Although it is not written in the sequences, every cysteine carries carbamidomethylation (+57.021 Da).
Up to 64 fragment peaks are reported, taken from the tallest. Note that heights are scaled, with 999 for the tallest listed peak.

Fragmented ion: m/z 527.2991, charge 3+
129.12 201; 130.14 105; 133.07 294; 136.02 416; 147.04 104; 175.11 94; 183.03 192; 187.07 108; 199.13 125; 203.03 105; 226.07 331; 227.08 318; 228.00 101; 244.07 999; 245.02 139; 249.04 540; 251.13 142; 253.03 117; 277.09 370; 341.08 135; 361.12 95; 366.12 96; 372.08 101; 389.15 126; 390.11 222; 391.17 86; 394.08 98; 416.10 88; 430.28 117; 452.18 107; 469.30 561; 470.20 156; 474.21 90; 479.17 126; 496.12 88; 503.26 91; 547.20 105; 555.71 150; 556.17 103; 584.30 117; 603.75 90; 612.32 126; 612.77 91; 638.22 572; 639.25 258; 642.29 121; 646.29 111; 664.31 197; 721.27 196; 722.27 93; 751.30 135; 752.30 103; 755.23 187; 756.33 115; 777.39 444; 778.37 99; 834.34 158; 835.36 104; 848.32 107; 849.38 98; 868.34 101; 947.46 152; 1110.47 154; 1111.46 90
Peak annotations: 147.04 y1 +K; 244.07 y2 +P; 372.08 y3 +K; 469.30 y4 +P; 584.30 y5 +D; 721.27 y6 +H; 361.12 y6²⁺; 834.34 y7 +L; 947.46 y8 +L; 474.21 y8²⁺; 1110.47 y9 +Y; 555.71 y9²⁺; 612.32 y10²⁺ +I; 430.28 b7²⁺; 226.07 y2-H2O; 452.18 b4-H2O or y4-NH3; 136.02 Y immonium; 722.27 y6 M+1; 835.36 y7 M+1
Candidate: DQIIYLLHDPKPK (0.98)
Modified residues: none | Intensity explained: 36% | Bond coverage: 10 of 12 | Protein match: Sodium/hydrogen exchanger (Tery_0859, Q117Q7) | Position in protein: 587-599 | Species: Trichodesmium erythraeum | Observed mass: 1578.875 Da

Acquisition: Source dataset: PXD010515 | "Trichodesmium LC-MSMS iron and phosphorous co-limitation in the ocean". The material is from Trichodesmium erythraeum IMS101. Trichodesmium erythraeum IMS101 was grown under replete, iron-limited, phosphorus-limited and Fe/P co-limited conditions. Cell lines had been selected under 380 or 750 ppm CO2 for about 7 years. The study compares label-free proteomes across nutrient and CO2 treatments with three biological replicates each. Sample conditions: strain: IMS101. Protease: trypsin. MS/MS acquired on Orbitrap Fusion. The fragment scans are low resolution (about ±0.5 m/z).